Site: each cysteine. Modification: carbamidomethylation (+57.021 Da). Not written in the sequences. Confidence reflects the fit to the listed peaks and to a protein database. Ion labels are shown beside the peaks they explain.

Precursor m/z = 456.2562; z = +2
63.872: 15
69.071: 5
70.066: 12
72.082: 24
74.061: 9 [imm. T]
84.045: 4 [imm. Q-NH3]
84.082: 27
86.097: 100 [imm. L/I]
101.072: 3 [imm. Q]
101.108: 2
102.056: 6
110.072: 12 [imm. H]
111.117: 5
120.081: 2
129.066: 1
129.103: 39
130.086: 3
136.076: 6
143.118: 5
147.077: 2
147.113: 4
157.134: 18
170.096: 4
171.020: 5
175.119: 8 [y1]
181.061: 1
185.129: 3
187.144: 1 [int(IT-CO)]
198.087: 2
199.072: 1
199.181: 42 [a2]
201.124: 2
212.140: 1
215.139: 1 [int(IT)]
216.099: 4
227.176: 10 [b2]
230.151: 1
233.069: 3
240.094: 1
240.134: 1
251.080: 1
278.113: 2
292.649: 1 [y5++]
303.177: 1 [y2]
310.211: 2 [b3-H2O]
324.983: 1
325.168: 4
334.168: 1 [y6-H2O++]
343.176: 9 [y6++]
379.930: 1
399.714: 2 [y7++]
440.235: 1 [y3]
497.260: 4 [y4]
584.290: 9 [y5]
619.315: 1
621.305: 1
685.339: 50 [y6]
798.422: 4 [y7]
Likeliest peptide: IITSGHQR
Confidence: very high, 99%
Alternative assignments: none close
Mods: none; Monoisotopic mass: 910.4985 Da; Bonds covered: 7 of 7; Species: Mus musculus; Measured neutral mass: 910.498 Da

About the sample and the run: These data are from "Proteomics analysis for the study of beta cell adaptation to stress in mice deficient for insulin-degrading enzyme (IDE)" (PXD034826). Origin (species): Mus musculus. Enzymatic digestion was performed using trypsin. The peptides were measured on timsTOF. Multiply charged fragments may be listed at their singly charged m/z, since the data were charge-deconvoluted.